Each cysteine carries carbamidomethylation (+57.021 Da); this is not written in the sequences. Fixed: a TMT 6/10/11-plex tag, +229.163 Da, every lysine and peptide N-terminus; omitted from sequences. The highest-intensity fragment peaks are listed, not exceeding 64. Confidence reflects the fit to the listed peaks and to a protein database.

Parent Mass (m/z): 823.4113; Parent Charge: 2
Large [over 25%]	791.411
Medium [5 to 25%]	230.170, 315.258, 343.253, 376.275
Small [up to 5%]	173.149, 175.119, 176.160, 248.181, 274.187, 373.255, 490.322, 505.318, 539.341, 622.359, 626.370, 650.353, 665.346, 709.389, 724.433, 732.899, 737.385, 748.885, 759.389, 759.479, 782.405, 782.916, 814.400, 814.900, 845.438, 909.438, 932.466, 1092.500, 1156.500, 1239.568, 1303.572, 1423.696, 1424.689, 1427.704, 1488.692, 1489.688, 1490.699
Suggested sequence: IFCSPM[Oxidation]CEK - 0.99
Calculated monoisotopic mass: 1644.8080 Da; Error: +0.1 ppm; Matched intensity: 82%; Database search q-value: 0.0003; Taxon: Oceanidesulfovibrio marinus; Order not shown by the fragments: P5-M6
Identified fragments:
791.411	precursor-CH4SO++
230.170	intact tag
343.253	b1
376.275	y1
315.258	a1
490.322	b2
737.385	b4
845.438	y5-CH4SO
1239.568	y8-CH4SO
650.353	b3
909.438	y5
1303.572	y8
932.466	y6-CH4SO
814.900	precursor-NH3++
1092.500	y7-CH4SO
814.400	precursor-H2O++
505.318	y2
665.346	y3
709.389	a4
1156.500	y7
622.359	a3

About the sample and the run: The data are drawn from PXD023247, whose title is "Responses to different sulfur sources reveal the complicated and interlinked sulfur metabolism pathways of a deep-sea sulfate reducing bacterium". Derived from Oceanidesulfovibrio marinus. Experimental condition: run type: fraction series; strain: CS1; material: cells. Proteins were digested with trypsin. Fragment spectra were generated by HCD and measured on Q Exactive Plus.